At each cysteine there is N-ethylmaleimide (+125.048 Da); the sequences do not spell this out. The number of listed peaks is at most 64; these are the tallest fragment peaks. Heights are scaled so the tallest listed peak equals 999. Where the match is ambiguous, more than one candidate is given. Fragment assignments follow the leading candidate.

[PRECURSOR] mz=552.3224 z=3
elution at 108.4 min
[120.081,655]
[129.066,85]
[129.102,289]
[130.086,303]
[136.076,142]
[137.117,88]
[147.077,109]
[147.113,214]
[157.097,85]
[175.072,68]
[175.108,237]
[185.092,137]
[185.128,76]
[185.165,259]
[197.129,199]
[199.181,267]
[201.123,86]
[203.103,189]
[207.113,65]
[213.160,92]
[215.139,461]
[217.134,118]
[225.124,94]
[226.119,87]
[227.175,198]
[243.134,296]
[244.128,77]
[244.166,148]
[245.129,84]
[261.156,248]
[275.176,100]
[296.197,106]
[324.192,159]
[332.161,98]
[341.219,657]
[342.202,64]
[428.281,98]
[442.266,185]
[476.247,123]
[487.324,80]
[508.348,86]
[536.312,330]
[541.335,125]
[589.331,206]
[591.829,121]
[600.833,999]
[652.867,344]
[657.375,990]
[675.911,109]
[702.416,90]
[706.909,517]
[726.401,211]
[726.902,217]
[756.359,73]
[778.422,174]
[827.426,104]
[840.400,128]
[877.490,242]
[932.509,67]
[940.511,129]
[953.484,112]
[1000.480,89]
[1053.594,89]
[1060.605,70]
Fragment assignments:
129.102,y1-H2O
130.086,y1-NH3
147.113,y1
185.165,int. LV-CO
199.181,int. II-CO
213.160,int. LV
215.139,a2
225.124,b2-H2O
227.175,int. II
243.134,b2
244.128,y2-NH3
244.166,y4 2+
261.156,y2
324.192,b3-H2O
342.202,b3
487.324,y4
536.312,y9 2+
591.829,y10-H2O 2+
600.833,y10 2+
657.375,y11 2+
706.909,y12 2+
940.511,b8
1053.594,b9
Peptide call: ELVIEAERLDIINK
Confidence: 90%
Other contenders: none close
Mods: none; Elemental formula: C73H127N19O24; Calculated mass: 1653.9301 Da; Mass error: +9.2 ppm; Intensity explained: 50%; Cleavages seen: 9 of 13; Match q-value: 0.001; Species: Drosophila melanogaster; Precursor neutral mass: 1653.945 Da; Residues whose order the peaks leave open: E1-L2, A6-R8
Looks chimeric with: TTFPFKDYIVTPPK, charge 3, m/z 551.97; its peaks: b2 203.103, y3 341.219, y4 442.266, y5 541.335, y8 932.509, b8 1000.480, y9 1060.605

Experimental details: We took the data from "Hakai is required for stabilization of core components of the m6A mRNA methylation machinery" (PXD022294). Sample: Drosophila melanogaster. Sample conditions: strain: S2R+; material: cells; silac mix: Hakai knockdown (heavy) vs lacZ control knockdown (light), forward. The proteins underwent trypsin digestion. MS/MS on Q Exactive Plus, fragmentation by HCD.